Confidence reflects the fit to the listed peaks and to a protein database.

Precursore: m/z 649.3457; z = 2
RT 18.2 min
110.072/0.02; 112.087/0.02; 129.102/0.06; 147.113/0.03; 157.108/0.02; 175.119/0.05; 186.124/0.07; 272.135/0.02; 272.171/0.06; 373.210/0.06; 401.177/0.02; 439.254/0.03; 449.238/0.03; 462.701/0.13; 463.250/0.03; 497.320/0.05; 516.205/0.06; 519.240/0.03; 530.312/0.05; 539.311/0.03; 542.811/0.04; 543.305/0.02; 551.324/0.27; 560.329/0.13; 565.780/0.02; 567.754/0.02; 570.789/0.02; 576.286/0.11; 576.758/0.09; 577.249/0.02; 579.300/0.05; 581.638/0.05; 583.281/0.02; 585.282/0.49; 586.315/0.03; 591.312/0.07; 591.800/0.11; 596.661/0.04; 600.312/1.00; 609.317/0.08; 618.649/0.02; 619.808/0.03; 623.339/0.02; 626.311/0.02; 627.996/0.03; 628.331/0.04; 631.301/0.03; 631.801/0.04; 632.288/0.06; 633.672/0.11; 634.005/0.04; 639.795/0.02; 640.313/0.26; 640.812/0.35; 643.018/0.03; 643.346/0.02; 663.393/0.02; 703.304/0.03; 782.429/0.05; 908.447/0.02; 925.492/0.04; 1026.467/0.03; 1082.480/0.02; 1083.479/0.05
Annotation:
576.286,b9++
373.210,y3
129.102,y1-H2O
925.492,b7
147.113,y1
539.311,b4
463.250,b7++
908.447,b7-NH3
112.087,Imm-R-NH3
Best hit: RRPEEKEPEK [90%]
PTMs: none
Chemical formula: C54H92N18O19
Monoisotopic mass: 1296.6786 Da
Backbone bonds with an ion: 3 of 9
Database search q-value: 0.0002
Taxon: Homo sapiens
Measured neutral mass: 1296.677 Da

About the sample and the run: Taxonomy: Homo sapiens. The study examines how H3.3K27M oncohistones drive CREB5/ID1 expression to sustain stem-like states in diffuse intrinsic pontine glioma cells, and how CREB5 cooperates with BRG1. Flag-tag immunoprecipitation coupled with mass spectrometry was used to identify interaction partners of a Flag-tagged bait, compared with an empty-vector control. Experimental condition: material: anti-Flag immunoprecipitate from whole-cell lysate; extract: Flag affinity pull-down, SDS-PAGE gel bands. Enzyme: trypsin. The instrument in this experiment was Q Exactive HF; ions were fragmented by HCD.